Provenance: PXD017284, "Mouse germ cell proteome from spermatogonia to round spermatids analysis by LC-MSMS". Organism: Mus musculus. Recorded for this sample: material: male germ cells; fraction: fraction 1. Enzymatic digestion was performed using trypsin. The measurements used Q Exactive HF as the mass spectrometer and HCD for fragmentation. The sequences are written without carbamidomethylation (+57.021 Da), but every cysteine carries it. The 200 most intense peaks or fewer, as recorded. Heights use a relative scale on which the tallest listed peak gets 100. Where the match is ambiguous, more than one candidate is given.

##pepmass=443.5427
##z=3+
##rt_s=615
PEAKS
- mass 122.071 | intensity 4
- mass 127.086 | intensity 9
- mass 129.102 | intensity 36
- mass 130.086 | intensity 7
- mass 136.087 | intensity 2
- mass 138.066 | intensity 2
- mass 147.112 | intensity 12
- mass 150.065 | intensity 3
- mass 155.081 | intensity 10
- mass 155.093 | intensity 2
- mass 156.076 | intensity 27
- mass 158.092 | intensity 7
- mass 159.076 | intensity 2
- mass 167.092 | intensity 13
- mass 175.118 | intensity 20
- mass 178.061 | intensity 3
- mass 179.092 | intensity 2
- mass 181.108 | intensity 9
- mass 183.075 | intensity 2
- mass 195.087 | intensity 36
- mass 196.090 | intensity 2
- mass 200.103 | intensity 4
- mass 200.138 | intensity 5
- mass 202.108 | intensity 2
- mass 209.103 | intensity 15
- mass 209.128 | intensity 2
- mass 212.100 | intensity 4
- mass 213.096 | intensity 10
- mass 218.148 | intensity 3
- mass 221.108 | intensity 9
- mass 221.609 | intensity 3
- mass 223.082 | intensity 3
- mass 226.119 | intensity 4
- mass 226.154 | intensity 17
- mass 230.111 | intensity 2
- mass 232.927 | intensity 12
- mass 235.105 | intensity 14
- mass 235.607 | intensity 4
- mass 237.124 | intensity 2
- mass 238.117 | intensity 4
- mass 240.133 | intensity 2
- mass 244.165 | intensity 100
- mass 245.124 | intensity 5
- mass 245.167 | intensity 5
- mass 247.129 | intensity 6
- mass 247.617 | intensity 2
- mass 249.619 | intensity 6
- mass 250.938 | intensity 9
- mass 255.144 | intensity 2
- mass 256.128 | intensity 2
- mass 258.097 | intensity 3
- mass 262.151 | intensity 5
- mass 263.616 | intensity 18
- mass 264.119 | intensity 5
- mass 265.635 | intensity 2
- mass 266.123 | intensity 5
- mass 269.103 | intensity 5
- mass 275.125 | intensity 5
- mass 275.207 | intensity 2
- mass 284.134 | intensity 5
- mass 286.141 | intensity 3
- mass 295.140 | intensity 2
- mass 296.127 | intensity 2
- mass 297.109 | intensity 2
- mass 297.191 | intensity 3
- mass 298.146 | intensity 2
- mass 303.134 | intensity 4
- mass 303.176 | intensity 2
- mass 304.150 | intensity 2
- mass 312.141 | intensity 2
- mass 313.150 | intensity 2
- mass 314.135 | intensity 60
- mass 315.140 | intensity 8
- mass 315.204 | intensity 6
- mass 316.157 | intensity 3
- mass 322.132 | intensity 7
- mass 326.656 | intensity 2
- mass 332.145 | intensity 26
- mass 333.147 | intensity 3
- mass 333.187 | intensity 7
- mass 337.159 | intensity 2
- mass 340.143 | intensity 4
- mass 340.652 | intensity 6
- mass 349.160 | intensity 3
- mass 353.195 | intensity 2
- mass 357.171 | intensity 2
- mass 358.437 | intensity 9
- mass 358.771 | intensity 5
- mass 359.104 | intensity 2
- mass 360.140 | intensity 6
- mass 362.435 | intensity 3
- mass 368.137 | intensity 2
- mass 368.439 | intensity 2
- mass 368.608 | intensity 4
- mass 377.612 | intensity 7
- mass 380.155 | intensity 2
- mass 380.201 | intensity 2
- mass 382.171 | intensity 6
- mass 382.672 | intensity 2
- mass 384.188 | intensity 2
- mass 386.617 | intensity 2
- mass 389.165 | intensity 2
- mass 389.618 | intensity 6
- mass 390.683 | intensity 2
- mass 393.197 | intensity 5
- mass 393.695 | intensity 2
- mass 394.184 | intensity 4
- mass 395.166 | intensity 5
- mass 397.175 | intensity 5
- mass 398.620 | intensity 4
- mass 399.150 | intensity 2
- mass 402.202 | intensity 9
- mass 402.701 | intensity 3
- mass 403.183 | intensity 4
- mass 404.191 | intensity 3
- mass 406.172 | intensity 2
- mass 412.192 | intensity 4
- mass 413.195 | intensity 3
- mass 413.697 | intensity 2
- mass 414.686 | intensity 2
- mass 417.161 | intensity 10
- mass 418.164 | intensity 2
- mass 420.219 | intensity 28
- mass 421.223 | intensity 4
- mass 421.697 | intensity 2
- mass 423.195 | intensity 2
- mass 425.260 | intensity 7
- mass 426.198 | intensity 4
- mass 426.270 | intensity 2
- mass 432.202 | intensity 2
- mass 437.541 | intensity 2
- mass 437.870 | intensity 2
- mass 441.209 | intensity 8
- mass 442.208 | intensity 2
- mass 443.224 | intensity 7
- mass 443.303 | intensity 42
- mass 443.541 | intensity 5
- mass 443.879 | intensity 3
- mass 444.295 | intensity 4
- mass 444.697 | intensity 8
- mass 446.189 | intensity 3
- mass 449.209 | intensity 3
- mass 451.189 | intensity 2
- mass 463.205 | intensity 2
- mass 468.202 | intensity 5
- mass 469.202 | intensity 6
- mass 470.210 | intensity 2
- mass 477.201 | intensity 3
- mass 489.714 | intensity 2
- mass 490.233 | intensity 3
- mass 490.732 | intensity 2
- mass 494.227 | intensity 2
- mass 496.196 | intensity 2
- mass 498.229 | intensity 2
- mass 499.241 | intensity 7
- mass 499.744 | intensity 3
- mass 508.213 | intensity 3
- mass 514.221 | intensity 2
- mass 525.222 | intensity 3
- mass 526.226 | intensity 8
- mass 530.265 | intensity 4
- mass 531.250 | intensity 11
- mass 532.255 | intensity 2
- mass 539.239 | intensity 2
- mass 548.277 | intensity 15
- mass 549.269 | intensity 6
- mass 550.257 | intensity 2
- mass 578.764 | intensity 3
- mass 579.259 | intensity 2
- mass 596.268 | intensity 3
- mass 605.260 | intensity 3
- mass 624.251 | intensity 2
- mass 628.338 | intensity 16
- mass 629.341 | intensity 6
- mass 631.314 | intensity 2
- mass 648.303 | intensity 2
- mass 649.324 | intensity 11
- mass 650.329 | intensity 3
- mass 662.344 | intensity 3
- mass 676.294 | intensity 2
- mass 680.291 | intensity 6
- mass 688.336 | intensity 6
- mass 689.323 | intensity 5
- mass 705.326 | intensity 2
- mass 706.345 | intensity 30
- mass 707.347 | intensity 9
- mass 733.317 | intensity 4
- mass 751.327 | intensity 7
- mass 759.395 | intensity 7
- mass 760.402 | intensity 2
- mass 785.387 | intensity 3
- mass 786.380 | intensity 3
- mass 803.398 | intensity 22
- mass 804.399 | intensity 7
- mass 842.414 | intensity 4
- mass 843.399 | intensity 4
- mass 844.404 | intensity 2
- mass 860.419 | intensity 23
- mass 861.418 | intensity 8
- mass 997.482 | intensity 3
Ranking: {"HGHHGPGTQSASR": "99%"}
PTMs: none
Formula: C53H81N23O18
Theoretical neutral mass: 1327.6130 Da
Precursor mass error: -5.1 ppm
Backbone bonds with an ion: 11 of 12
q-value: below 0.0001
Measured neutral mass: 1327.606 Da
Order not fixed by the main ion series: H1-G2
Peak identities: 127.086 [internal-GP-CO]; 155.081 [internal-GP]; 158.092 [y1-NH3]; 159.076 [internal-GT]; 167.092 [a2]; 175.118 [y1]; 195.087 [b2]; 196.090 [b2 isotope]; 212.100 [internal-GPG]; 230.111 [internal-TQ]; 235.105 [b4++]; 235.607 [b4++ isotope]; 238.117 [internal-PGT-H2O]; 245.124 [y2-NH3]; 247.129 [internal-HH-CO]; 256.128 [internal-PGT]; 262.151 [y2]; 263.616 [b5++]; 264.119 [b5++ isotope]; 265.635 [y5-H2O++]; 275.125 [internal-HH]; 303.134 [b6-H2O++]; 304.150 [a3]; 312.141 [b6++]; 313.150 [internal-GPGT]; 314.135 [b3-H2O]; 315.140 [b3-H2O isotope]; 316.157 [y3-NH3]; 332.145 [b3]; 333.147 [b3 isotope]; 333.187 [y3]; 340.652 [b7++]; 349.160 [internal-HGPG]; 382.171 [b8-H2O++]; 382.672 [b8-H2O++ isotope]; 384.188 [internal-PGTQ]; 389.165 [internal-GHHG]; 393.197 [y8-H2O++]; 402.202 [y8++]; 402.701 [y8++ isotope]; 420.219 [y4]; 421.223 [y4 isotope]; 437.541 [precursor-H2O+++]; 437.870 [precursor-NH3+++]; 441.209 [a4]; 443.541 [precursor+++]; 443.879 [precursor+++ isotope]; 451.189 [b4-H2O]; 469.202 [b4]; 470.210 [b4 isotope]; 489.714 [b10-H2O++]; 490.233 [y10-H2O++]; 490.732 [y10-H2O++ isotope]; 498.229 [a5]; 499.241 [y10++]; 499.744 [y10++ isotope]; 508.213 [b5-H2O]; 526.226 [b5]; 530.265 [y5-H2O]; 531.250 [y5-NH3]; 532.255 [y5-NH3 isotope]; 548.277 [y5]; 631.314 [y6-H2O]; 649.324 [y6]; 650.329 [y6 isotope]; 688.336 [y7-H2O]; 689.323 [y7-NH3]; 706.345 [y7]; 707.347 [y7 isotope]; 785.387 [y8-H2O]; 803.398 [y8]; 804.399 [y8 isotope]; 842.414 [y9-H2O]; 843.399 [y9-NH3]; 844.404 [y9-NH3 isotope]; 860.419 [y9]; 861.418 [y9 isotope]; 997.482 [y10]